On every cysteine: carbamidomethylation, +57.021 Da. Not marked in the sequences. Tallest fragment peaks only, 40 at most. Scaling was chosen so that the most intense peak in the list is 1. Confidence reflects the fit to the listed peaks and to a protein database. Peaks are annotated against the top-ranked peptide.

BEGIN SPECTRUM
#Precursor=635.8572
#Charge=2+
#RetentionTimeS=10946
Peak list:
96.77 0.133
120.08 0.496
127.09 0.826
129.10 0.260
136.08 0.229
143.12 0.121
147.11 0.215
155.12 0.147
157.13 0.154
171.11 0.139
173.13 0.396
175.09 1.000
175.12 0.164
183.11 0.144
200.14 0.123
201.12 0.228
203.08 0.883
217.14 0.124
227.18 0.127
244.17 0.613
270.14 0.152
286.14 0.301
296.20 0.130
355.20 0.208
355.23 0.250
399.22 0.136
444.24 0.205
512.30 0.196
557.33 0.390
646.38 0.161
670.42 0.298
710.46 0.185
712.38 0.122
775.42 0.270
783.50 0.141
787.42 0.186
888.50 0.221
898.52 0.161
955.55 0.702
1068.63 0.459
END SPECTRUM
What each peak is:
mz,ion
147.11,y1
244.17,y2
444.24,y4
557.33,y5
670.42,y6
783.50,y7
898.52,y8
955.55,y9
1068.63,y10
203.08,b2
129.10,y1-H2O
355.20,y3-H2O
175.09,a2
143.12,LG-CO internal
171.11,LG internal
227.18,LI internal
286.14,LGD internal
399.22,LGDL internal
Proposed sequence: AMLGDLILAEPK - favoured, 70%; alternatively AMLGDIIIAEPK - outside chance, 25%
The sequence fits with Ile and with Leu.

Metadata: The sample: organism: Synechococcus; treatment: cyanophage infection. Digested with trypsin. Instrument and fragmentation method: Q Exactive, HCD.